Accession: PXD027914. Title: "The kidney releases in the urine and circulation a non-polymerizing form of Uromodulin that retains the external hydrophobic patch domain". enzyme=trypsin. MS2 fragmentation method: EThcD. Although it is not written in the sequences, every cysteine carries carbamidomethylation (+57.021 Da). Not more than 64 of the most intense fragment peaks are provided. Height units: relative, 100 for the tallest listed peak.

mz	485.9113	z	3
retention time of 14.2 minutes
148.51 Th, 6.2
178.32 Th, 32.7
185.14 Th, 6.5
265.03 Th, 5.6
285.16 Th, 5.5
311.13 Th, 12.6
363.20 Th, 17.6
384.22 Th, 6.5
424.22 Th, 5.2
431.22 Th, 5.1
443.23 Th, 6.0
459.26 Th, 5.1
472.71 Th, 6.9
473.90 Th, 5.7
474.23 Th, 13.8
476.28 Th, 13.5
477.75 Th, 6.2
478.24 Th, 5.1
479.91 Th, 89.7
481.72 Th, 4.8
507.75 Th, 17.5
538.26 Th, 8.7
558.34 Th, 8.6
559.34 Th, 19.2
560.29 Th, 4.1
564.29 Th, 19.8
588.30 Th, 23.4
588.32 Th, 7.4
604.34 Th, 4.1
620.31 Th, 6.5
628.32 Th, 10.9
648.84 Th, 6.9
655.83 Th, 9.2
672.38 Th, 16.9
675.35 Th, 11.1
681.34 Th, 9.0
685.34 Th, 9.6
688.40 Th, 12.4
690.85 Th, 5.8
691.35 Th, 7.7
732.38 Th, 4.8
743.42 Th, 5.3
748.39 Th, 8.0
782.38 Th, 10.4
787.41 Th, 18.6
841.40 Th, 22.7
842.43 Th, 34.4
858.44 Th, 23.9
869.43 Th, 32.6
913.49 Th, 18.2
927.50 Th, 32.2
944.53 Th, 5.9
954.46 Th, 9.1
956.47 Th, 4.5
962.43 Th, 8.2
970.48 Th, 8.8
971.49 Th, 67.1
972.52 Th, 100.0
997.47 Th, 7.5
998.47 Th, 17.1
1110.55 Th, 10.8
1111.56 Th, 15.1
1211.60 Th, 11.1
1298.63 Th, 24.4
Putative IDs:
- EAQLEHGSQITSR (confident, 99%)
Modified residues: none
Chemical formula: C59H98N20O23
Calculated mass: 1454.7114 Da
Error: +0.5 ppm
Explained intensity: 40%
Precursor neutral mass: 1454.712 Da
Residues whose order the peaks leave open: none
Assigned peaks: 363.20 -> y3, 476.28 -> y4, 604.34 -> y5, 748.39 -> y7, 443.23 -> y8²⁺, 507.75 -> y9²⁺, 564.29 -> y10²⁺, 628.32 -> y11²⁺, 588.32 -> z5, 675.35 -> z6, 732.38 -> z7, 998.47 -> z9, 1111.56 -> z10, 620.31 -> z11²⁺, 655.83 -> z12²⁺, 459.26 -> c4, 588.30 -> c5, 782.38 -> c7, 997.47 -> c9, 1110.55 -> c10, 1211.60 -> c11, 1298.63 -> c12, 311.13 -> b3-H2O, 424.22 -> b4-H2O, 962.43 -> b9-H2O, 481.72 -> b9-H2O²⁺, 538.26 -> b10-H2O²⁺, 479.91 -> parent-H2O³⁺